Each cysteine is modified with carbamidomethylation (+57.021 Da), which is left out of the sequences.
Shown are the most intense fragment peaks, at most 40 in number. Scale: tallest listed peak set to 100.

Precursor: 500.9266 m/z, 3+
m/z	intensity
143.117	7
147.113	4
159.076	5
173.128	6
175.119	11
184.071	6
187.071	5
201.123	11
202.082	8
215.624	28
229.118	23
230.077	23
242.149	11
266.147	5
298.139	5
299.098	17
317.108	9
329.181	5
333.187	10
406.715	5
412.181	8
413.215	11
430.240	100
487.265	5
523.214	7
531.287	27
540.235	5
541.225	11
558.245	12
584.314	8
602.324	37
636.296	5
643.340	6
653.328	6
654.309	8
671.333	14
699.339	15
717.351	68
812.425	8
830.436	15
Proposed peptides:
1. NDSLAGIIDATPASR (99%)
Calculated mass: 1499.7580 Da
Error: -0.0 ppm
Residues the ladder does not order: N1-D2, L4-G6, A13-S14
Labelled peaks: 175.12 y1; 333.19 y3; 430.24 y4; 215.62 y4^2+; 531.29 y5; 266.15 y5^2+; 602.32 y6; 717.35 y7; 830.44 y8; 230.08 b2; 317.11 b3; 558.25 b6; 671.33 b7; 413.22 y4-NH3; 584.31 y6-H2O; 699.34 y7-H2O; 812.43 y8-H2O; 406.72 y8-H2O^2+; 299.10 b3-H2O; 412.18 b4-H2O; 540.24 b6-H2O; 541.23 b6-NH3; 653.33 b7-H2O; 654.31 b7-NH3; 202.08 a2; 643.34 a7; 159.08 AS internal; 173.13 SL-CO internal; 187.07 DA internal; 201.12 SL internal; 229.12 ID internal; 242.15 LAG internal; 329.18 SLAG internal

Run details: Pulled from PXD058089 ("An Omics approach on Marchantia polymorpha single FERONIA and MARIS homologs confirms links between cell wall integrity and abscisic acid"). Source organism: Marchantia polymorpha. Conditions of this sample: run type: fraction series; material: thallus with rhizoids; pooled conditions: Tak-1, Tak-2, Mpfer-1, Mpmri-1; extract: strong cation exchange fractionation; fraction: SCX fraction 5. Protease: trypsin. Spectra were recorded on Q Exactive Plus using HCD fragmentation.